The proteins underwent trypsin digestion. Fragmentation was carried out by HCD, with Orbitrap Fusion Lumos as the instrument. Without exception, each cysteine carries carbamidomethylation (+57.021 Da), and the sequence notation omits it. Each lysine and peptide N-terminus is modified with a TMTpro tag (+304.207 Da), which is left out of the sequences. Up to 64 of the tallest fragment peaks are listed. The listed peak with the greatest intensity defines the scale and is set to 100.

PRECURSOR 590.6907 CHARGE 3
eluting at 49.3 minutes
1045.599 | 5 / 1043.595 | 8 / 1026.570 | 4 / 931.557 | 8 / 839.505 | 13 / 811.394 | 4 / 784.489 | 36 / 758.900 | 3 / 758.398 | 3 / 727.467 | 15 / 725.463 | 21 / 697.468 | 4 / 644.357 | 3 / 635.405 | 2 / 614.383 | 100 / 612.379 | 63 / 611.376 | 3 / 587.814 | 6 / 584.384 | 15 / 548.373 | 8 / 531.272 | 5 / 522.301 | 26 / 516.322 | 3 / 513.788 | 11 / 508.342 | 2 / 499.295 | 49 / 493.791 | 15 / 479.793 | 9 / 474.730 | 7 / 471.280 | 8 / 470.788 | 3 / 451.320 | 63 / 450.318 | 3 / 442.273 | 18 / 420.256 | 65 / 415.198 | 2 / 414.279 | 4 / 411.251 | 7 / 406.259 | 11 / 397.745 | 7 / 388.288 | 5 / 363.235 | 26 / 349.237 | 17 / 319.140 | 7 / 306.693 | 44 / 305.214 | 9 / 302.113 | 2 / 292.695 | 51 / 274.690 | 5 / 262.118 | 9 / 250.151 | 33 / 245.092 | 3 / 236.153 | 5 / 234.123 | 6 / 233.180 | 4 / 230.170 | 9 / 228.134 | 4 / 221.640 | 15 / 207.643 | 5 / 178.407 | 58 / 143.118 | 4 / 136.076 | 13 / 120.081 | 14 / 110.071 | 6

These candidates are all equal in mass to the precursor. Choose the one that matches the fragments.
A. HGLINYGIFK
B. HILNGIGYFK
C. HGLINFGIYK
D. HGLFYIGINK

C, which is HGLINFGIYK.

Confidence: confident
Fragment annotation:
  451.320 y(1) +K
  614.383 y(2) +Y
  727.467 y(3) +I
  784.489 y(4) +G
  931.557 y(5) +F
  1045.599 y(6) +N
  442.273 b(1) +H
  221.640 b(1)++
  499.295 b(2) +G
  250.151 b(2)++
  612.379 b(3) +L
  306.693 b(3)++
  725.463 b(4) +I
  363.235 b(4)++
  839.505 b(5) +N
  420.256 b(5)++
  493.791 b(6)++ +F
  1043.595 b(7) +G
  522.301 b(7)++
  411.251 b(5)-H2O++
  1026.570 b(7)-NH3
  513.788 b(7)-NH3++
  414.279 a(1)
  584.384 a(3)
  697.468 a(4)
  228.134 int IN
  234.123 int NF-CO
  262.118 int NF
  319.140 int NFG
  110.071 imm(H)
  120.081 imm(F)
  136.076 imm(Y)
  305.214 whole tag